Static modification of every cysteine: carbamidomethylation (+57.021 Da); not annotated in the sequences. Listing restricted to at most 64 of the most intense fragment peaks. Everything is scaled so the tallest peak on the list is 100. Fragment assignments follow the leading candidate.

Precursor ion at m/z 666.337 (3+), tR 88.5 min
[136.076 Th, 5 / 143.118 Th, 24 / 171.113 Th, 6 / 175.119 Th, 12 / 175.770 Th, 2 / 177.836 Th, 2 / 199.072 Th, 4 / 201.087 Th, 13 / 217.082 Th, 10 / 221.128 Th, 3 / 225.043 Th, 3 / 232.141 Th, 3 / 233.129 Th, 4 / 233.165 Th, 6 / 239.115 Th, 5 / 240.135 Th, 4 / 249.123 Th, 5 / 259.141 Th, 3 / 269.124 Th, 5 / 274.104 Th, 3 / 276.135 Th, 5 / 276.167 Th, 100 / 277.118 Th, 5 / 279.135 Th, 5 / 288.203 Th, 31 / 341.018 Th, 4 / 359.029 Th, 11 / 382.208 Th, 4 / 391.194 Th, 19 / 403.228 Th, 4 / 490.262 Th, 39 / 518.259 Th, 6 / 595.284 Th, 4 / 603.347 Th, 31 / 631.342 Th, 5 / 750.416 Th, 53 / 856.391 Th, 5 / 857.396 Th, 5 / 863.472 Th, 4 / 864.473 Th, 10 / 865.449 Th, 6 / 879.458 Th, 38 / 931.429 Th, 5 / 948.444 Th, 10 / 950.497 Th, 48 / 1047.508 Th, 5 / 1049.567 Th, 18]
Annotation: 143.118: a2, 171.113: b2, 175.119: y1, 199.072: internal SE-H2O, 201.087: internal AE, 217.082: internal SE, 221.128: internal TF-CO, 240.135: b3-H2O, 249.123: internal TF, 259.141: y2-NH3, 274.104: internal SEG, 276.135: internal FQ, 276.167: y2, 277.118: internal EF, 391.194: y3, 490.262: y4, 603.347: y5, 750.416: y6, 879.458: y7, 948.444: b9, 950.497: y8, 1047.508: b10, 1049.567: y9
Best match: GLSEGQTFQVAEFIVDTR
Estimated confidence: 0.99
Elemental formula: C88H137N23O30 | Share of listed intensity explained: 76% | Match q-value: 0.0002 | Protein: Filamin-C (Flnc, Q8VHX6) | Location: 2051-2068 | Order not fixed by the main ion series: G1-L2, S3-Q9

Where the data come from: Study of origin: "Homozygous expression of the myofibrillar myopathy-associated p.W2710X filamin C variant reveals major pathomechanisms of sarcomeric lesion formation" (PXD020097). The material is from Mus musculus. Experimental condition: material: soleus muscle fiber sarcoplasm, laser-microdissected; extract: tryptic digest. Enzyme: trypsin. Instrument | Q Exactive.